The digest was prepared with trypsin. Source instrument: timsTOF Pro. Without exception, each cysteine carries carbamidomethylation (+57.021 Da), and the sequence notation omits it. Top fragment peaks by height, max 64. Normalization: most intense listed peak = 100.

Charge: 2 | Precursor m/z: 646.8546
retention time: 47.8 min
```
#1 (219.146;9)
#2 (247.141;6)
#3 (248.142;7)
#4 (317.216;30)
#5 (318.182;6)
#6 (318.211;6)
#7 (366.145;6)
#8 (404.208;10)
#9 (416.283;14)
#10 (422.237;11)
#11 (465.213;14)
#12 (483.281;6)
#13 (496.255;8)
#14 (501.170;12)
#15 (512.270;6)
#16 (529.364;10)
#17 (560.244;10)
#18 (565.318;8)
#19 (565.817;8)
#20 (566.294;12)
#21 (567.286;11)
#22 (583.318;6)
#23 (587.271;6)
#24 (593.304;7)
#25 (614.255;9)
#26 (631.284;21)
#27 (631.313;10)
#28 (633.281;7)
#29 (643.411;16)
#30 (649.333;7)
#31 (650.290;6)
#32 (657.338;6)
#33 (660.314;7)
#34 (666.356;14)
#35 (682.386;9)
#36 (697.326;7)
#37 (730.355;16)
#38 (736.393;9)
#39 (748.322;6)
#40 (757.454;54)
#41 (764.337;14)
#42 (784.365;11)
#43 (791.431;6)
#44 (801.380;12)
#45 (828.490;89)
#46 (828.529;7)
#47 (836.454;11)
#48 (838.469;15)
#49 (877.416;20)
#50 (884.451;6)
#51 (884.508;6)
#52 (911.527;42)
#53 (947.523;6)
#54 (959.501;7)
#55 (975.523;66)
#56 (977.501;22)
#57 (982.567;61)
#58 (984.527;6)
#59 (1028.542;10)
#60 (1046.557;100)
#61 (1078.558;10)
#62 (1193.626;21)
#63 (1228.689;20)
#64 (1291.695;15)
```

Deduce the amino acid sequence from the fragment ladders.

The neutral mass of the precursor (m/z 646.8546, 2+) is 1291.695 Da.

From the C-terminus, the y series, with water plus one proton (19.018) as its origin:
y 317.216: +298.198 = a gap, not read here
y 416.283: +99.067 = V
y 529.364: +113.081 = L/I
y 643.411: +114.047 = N
y 757.454: +114.043 = N
y 828.490: +71.036 = A
y 975.523: +147.033 = M(+15.99)
y 1046.557: +71.034 = A
y 1193.626: +147.069 = F
From: last y ion; to: whole peptide (MH+); difference: 99.08 = V

In the b series, reading runs from the N-terminus and begins at a proton (1.007):
b2 247.141: +246.134 = a gap, perhaps F + V
b3 318.182: +71.041 = A
b4 465.213: +147.031 = M(+15.99)
b6 650.290: +185.077 = a gap, perhaps A + N, or G + Q
b7 764.337: +114.047 = N
b8 877.416: +113.079 = L/I

What the steps support is VFAM[Oxidation]ANNLV[gap 298.198]; they leave the rest open. L = Leu or Ile.

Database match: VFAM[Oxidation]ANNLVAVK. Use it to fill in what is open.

298.198: AVK, 298.200 by calculation
The whole peptide comes to 1291.696 Da, against 1291.695 measured.

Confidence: 99%
Fragment matches:
mz,ion
1046.557,y10
828.490,y8
975.523,y9
757.454,y7
911.527,y9-CH4SO
317.216,y3
1193.626,y11
877.416,b8
643.411,y6
416.283,y4
465.213,b4
764.337,b7
529.364,y5
219.146,a2
318.182,b3
247.141,b2
366.145,internal FAM[Oxidation]
650.290,b6